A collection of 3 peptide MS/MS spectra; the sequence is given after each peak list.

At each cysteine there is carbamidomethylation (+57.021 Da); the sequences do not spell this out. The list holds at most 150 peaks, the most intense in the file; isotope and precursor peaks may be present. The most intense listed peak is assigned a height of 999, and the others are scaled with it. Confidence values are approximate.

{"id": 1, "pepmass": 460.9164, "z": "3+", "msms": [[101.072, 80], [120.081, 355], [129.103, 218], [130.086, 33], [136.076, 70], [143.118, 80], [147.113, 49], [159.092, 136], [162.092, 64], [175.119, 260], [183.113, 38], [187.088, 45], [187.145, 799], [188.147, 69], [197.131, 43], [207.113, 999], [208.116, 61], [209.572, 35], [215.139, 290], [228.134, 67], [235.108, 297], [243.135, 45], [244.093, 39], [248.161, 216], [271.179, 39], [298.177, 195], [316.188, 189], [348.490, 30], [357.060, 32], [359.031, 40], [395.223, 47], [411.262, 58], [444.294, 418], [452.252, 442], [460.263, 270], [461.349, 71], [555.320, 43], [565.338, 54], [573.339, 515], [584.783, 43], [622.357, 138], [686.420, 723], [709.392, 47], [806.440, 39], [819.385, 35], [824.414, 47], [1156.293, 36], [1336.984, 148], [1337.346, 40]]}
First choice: TLTIQDSGIGFTK [near certain, 99%]
PTMs: none
Elemental formula: C61H101N15O21
Share of listed intensity explained: 42%
Peak identities:
* 187.145 = a2
* 452.252 = y4
* 120.081 = imm F
* 215.139 = b2
* 129.103 = y1-H2O
* 248.161 = y2
* 298.177 = b3-H2O
* 316.188 = b3
* 622.357 = y6
* 101.072 = imm Q
* 188.147 = a2 13C
* 228.134 = int. GIG
* 411.262 = b4-H2O
* 565.338 = y5
* 147.113 = y1
* 824.414 = y8
* 395.223 = y3
* 709.392 = y7
* 197.131 = b2-H2O
* 130.086 = y1-NH3

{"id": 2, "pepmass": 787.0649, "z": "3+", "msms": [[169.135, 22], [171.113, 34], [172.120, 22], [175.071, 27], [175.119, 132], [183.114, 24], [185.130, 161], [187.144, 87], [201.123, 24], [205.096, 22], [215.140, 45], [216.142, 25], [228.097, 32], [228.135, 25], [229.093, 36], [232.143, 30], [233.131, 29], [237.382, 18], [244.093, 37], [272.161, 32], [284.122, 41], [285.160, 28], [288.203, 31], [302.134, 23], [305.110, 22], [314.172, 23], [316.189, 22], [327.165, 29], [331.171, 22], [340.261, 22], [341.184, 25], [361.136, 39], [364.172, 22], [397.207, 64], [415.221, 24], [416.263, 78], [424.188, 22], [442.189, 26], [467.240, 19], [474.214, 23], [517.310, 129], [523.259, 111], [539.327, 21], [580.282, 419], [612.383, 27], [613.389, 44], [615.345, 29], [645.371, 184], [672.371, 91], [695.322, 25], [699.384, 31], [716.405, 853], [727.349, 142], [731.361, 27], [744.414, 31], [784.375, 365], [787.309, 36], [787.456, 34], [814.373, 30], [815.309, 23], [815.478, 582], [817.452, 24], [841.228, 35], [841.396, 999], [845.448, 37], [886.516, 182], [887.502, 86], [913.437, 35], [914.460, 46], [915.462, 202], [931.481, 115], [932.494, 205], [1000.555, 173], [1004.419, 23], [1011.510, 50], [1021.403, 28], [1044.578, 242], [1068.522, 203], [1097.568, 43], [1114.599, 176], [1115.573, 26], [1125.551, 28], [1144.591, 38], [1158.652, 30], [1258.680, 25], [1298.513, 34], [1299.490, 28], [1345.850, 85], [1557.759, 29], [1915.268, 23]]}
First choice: ALSSADSVASDQLNNAVAQTQLR [near certain, 99%]
PTMs: none
Elemental formula: C96H163N31O38
Share of listed intensity explained: 45%
Peak identities:
* 716.405 = y6
* 815.478 = y7
* 784.375 = b9-H2O
* 645.371 = y5
* 886.516 = y8
* 1114.599 = y10
* 1000.555 = y9
* 185.130 = b2
* 175.119 = y1
* 517.310 = y4
* 416.263 = y3
* 1097.568 = y10-NH3
* 284.122 = int. DSV-H2O
* 361.136 = int. SSAD
* 1144.591 = y22++
* 244.093 = int. DQ
* 229.093 = int. NN
* 171.113 = int. VA
* 272.161 = b3
* 288.203 = y2
* 699.384 = y6-NH3
* 731.361 = b8
* 175.071 = int. SS
* 341.184 = b4-H2O
* 228.135 = int. LN
* 183.114 = int. LS-H2O
* 201.123 = int. LS
* 302.134 = int. DSV

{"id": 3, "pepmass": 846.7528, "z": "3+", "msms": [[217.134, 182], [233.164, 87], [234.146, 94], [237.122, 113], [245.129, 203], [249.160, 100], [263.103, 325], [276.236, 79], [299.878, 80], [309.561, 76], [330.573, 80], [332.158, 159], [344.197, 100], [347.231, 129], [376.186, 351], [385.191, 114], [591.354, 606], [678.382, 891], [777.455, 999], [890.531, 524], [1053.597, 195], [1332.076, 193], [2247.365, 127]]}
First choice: FDIFEGPFTQDSTYIVSPFISK [very likely, 90%]
PTMs: none
Elemental formula: C121H172N24O36
Share of listed intensity explained: 80%
Peak identities:
* 777.455 = y7
* 678.382 = y6
* 591.354 = y5
* 890.531 = y8
* 376.186 = b3
* 263.103 = b2
* 245.129 = int. PF
* 1053.597 = y9
* 217.134 = int. PF-CO
* 332.158 = int. SPF
* 347.231 = y3
* 234.146 = y2

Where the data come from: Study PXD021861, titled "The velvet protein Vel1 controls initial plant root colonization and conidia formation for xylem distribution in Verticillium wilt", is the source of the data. The sample material stems from Verticillium dahliae JR2. Mycelium grown 72 h in potato dextrose medium; lysate GFP-Trap pull-down, glycine elution, chloroform-methanol precipitation, RapiGest, trypsin digestion, StageTip cleanup; nanoLC on PepMap C18 50 cm column, Q Exactive HF, HCD, label-free quantification. Enzymatic digestion was performed using trypsin. These spectra were measured on Q Exactive HF. Where isotope peaks gave a fragment's charge, it was converted to its singly charged m/z.